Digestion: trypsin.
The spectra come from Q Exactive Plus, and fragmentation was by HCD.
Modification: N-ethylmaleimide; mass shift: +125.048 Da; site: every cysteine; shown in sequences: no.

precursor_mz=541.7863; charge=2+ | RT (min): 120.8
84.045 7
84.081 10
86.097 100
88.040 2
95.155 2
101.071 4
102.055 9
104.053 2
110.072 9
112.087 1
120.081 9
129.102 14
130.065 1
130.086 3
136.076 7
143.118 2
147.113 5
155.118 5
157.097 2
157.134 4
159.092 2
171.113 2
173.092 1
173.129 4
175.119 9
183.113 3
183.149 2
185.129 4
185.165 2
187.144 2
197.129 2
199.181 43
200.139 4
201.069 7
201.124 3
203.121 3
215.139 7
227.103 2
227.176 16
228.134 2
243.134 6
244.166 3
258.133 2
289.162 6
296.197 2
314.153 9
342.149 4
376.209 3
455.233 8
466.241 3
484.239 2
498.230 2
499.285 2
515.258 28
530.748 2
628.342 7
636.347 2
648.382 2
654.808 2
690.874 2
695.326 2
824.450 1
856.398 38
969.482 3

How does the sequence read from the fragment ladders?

Neutral mass 1081.558 Da (precursor m/z 541.7863, 2+).

Stepping through the y ions from the C-terminus, beginning from water plus a proton (19.018):
y1 175.119: +156.101 = R
y2 289.162: +114.043 = N
y4 515.258: +226.096 = a gap consistent with E + P
y5 628.342: +113.084 = L/I
y6 856.398: +228.056 = C(+125.05)
y7 969.482: +113.084 = L/I
From the last y ion to the whole peptide (MH+): 113.08 = L/I

b series, read from the N-terminus, starting from a proton (1.007):
b2 227.176: +226.169 = possibly L/I + L/I
b3 455.233: +228.057 = C(+125.05)

That gives LLCL<gap 226.096>NR; these steps do not settle the rest. Leu and Ile weigh the same, so both are written L.

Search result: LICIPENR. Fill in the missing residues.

226.096 = PE (calculated 226.095)
The peptide's calculated mass is 1081.559 Da.

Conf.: 99%
Assignments: Imm-E-H2O (84.045), Imm-L/I (86.097), Imm-E (102.055), Imm-R-NH3 (112.087), y(1) (175.119), a(2) (199.181), int. PE (227.103), b(2) (227.176), y(4)(2+) (258.133), y(2) (289.162), int. IC-CO (314.153), int. IC (342.149), b(3) (455.233), y(4)-NH3 (498.230), y(4) (515.258), y(5) (628.342), y(6) (856.398), y(7) (969.482)